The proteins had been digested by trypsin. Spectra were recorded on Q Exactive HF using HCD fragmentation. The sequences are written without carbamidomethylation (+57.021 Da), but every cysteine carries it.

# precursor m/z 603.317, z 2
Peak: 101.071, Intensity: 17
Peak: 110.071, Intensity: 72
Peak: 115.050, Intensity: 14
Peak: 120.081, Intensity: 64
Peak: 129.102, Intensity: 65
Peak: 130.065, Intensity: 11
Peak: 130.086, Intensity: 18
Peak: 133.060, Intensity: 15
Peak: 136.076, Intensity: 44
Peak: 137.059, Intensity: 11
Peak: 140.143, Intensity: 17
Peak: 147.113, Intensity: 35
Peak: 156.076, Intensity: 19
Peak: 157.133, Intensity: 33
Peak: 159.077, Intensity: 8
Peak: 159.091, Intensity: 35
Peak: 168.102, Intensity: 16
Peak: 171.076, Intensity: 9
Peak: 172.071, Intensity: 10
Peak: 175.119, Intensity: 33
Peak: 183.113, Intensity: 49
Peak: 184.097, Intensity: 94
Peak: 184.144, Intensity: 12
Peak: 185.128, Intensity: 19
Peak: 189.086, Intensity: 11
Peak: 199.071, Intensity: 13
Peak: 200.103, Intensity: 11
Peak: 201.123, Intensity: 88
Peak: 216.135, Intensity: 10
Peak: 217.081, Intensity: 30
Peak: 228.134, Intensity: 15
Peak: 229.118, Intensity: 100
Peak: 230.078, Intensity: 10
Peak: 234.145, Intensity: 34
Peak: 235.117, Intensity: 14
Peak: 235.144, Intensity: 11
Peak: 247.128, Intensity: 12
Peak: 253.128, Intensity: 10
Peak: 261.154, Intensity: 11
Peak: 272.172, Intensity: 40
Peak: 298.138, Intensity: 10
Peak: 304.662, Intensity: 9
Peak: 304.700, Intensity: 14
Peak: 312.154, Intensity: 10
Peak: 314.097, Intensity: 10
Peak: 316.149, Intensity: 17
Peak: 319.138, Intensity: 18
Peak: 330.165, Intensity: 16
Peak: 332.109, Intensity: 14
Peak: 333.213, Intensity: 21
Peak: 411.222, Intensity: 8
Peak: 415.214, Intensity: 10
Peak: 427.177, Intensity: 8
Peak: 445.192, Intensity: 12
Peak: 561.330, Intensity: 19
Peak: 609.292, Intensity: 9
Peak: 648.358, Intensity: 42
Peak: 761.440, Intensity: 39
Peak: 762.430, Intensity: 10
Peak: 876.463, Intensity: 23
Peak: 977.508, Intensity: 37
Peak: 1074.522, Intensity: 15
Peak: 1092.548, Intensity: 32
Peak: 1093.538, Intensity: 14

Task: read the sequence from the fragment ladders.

From precursor m/z 603.317 and charge 2+, the neutral mass comes to 1204.619 Da.

y ions read from the C-terminal end; the starting point is water plus a proton (19.018):
y1 147.113: +128.095 = K
y2 234.145: +87.032 = S
y3 333.213: +99.068 = V
y? 561.330: +228.117 = possibly D + L/I, or E + V (order not shown)
y? 648.358: +87.028 = S
y? 761.440: +113.082 = L/I
y? 876.463: +115.023 = D
y? 977.508: +101.045 = T
y? 1092.548: +115.040 = D
Delta (MH+ - last y): 113.08 = L/I

b series, N-terminal residue first, counted from a proton (1.007):
b2 229.118: +228.111 = possibly D + L/I, or E + V, or M + P (order not shown)
b3 330.165: +101.047 = T
b4 445.192: +115.027 = D

What the steps support is LDTDLS[228.117]VSK; they leave the rest open. I and L are not distinguished.

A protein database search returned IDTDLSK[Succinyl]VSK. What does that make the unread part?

K[Succinyl] accounts for the 228.117 gap (calc. 228.111).
Its calculated mass is 1204.619 Da, and the precursor gives 1204.619.

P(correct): 99%
Assignments: 147.11 -> y1+, 234.15 -> y2+, 333.21 -> y3+, 561.33 -> y4+, 648.36 -> y5+, 761.44 -> y6+, 876.46 -> y7+, 977.51 -> y8+, 1092.55 -> y9+, 229.12 -> b2+, 330.17 -> b3+, 445.19 -> b4+, 129.10 -> y1-H2O+, 130.09 -> y1-NH3+, 216.14 -> y2-H2O+, 1074.52 -> y9-H2O+, 312.15 -> b3-H2O+, 427.18 -> b4-H2O+, 201.12 -> a2+, 298.14 -> DLS-H2O internal, 314.10 -> DTD-H2O internal, 316.15 -> DLS internal, 332.11 -> DTD internal